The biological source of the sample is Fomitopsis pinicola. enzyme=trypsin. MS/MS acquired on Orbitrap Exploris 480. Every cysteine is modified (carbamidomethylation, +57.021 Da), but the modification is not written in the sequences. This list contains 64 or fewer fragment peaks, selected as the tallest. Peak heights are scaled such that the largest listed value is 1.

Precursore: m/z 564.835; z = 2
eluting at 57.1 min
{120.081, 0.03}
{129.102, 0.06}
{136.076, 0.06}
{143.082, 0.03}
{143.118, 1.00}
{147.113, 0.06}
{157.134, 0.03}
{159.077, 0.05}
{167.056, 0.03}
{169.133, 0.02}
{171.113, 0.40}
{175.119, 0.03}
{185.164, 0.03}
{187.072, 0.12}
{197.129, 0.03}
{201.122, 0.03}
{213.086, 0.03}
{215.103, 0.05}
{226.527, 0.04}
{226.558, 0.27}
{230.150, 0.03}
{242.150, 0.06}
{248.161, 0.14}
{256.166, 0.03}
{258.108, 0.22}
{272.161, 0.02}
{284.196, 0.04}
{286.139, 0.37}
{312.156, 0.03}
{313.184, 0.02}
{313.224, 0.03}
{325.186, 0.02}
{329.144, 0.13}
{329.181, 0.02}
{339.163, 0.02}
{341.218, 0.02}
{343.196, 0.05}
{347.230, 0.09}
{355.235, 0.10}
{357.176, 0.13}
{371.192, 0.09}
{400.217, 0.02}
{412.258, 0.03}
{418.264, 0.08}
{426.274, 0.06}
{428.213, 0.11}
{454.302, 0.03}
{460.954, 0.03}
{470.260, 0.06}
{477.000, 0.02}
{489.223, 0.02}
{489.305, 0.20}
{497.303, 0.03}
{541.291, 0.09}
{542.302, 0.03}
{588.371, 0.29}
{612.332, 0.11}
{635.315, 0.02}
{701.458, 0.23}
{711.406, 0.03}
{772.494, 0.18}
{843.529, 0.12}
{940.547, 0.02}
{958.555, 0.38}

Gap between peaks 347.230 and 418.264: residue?
The gap amounts to 71.034; the matching residue is alanine (A) at residue mass 71.037.

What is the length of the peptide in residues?
Length: 12 residues.

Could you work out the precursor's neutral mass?
By the relation M = (m/z − 1.00728) × 2, M is 1127.655 Da.

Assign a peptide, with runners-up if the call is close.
{"AVDAAIVAAVTK": "high, 99%"}

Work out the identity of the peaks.
y1	147.113
y2	248.161
y3	347.230
y4	418.264
y5	489.305
y6	588.371
y7	701.458
y8	772.494
y9	843.529
y10	958.555
b2	171.113
b3	286.139
b4	357.176
b5	428.213
b6	541.291
b8	711.406
y1-H2O	129.102
y2-H2O	230.150
y10-H2O	940.547
b4-H2O	339.163
a2	143.118
a4	329.181
a5	400.217
int(AA)	143.082
int(DA-CO)	159.077
int(DA)	187.072
int(VT)	201.122
int(VD)	215.103
int(VAA)	242.150
int(AAI)	256.166
int(DAA)	258.108
int(AVT)	272.161
int(AIV)	284.196
int(VAAV)	341.218
int(AAVT)	343.196
int(AAIV)	355.235
int(DAAI)	371.192